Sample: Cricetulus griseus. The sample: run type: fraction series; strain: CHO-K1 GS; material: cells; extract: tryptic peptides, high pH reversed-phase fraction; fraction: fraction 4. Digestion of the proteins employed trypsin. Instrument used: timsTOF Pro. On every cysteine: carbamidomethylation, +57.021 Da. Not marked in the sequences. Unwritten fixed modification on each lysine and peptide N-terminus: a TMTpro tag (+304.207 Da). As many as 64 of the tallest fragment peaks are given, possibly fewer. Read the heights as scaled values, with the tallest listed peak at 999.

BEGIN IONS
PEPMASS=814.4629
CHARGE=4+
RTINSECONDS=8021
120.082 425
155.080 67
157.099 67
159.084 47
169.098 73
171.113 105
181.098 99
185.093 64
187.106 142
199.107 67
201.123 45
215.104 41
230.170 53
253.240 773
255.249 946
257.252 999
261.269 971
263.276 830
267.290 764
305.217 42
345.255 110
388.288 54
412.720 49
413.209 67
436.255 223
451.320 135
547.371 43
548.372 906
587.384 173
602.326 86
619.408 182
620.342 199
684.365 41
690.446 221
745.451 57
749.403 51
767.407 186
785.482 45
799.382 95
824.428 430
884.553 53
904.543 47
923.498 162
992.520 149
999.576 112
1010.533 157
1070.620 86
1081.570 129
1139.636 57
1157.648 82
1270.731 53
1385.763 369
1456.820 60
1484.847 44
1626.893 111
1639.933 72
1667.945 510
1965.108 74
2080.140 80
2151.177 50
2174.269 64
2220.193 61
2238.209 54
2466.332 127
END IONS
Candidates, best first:
* MPSFGVSAPGKPTVDASLDVAAPK - 99%
Formula: C128[13C]21H243N29[15N]6O42S; Monoisotopic mass: 3253.8202 Da; Precursor mass error: +0.7 ppm; Backbone bonds with an ion: 18 of 23; Protein: Protein AHNAK2 isoform X2 (Ahnak2, A0A9J7FZR3); Neutral mass: 3253.822 Da
Peaks accounted for: 120.082 = imm(F) | 305.217 = intact tag | 436.255 = b1 | 451.320 = y1 | 548.372 = y2 | 587.384 = int(PGK) | 602.326 = b3-H2O | 619.408 = y3 | 620.342 = b3 | 690.446 = y4 | 749.403 = b4-H2O | 767.407 = b4 | 785.482 = int(PGKPT) | 824.428 = b5 | 884.553 = int(PGKPTV) | 904.543 = y6 | 923.498 = b6 | 992.520 = b7-H2O | 1010.533 = b7 | 1081.570 = b8 | 1667.945 = b11 | 1965.108 = b14 | 2080.140 = b15 | 2151.177 = b16 | 2174.269 = y16 | 2220.193 = b17-H2O | 2238.209 = b17 | 2466.332 = b19